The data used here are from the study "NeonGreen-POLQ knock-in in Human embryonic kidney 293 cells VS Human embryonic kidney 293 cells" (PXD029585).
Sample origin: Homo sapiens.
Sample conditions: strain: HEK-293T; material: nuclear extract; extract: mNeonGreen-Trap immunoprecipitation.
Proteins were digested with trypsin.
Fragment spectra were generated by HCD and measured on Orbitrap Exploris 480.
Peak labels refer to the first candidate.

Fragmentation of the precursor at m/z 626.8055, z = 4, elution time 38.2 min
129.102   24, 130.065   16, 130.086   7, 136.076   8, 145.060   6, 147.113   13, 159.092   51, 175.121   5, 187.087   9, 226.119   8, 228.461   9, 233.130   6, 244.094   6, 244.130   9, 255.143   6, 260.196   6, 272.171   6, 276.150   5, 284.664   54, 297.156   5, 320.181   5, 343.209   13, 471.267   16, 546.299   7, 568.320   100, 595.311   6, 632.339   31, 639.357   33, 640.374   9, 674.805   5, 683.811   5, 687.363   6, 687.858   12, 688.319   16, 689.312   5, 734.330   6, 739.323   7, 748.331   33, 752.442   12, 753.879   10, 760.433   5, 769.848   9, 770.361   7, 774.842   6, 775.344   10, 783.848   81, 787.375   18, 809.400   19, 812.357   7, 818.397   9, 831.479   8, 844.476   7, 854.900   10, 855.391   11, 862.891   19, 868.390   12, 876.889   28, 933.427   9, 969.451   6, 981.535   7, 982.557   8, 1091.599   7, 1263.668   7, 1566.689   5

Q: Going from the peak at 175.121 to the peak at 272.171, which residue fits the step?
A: They sit 97.050 apart, and that matches proline (P) (residue mass 97.053).

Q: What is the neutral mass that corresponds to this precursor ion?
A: Computed: 2503.193 Da. Method: (m/z − 1.00728) × 4.

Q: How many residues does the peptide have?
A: 23 residues.

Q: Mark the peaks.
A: 145.06 b2, 159.09 imm. W, 175.12 y1, 226.12 int(PQ), 255.14 y2-NH3, 272.17 y2, 276.15 y5-NH3++, 284.66 y5++, 297.16 int(APQ), 320.18 y6++, 343.21 y3, 471.27 y4, 568.32 y5, 639.36 y6, 674.81 b13-H2O++, 683.81 b13++, 739.32 b14-H2O++, 748.33 b14++, 752.44 y7, 774.84 b15-H2O++, 775.34 b15-H2O++ isotope, 783.85 b15++, 876.89 b16++, 933.43 b17++, 1566.69 b15

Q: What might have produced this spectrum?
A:
#1 GSQSSHQRPGEQSEAWLAPQAPR (prob. 99%)

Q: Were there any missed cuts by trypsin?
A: Zero.

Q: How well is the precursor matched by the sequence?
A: Expected m/z 626.8061; deviation -0.9 ppm.

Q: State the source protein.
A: Zinc finger and SCAN domain-containing protein 32 (ZSCAN32, Q9NX65), residues 164 to 186.

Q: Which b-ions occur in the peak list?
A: b2, b13, b14, b15, b16 and b17.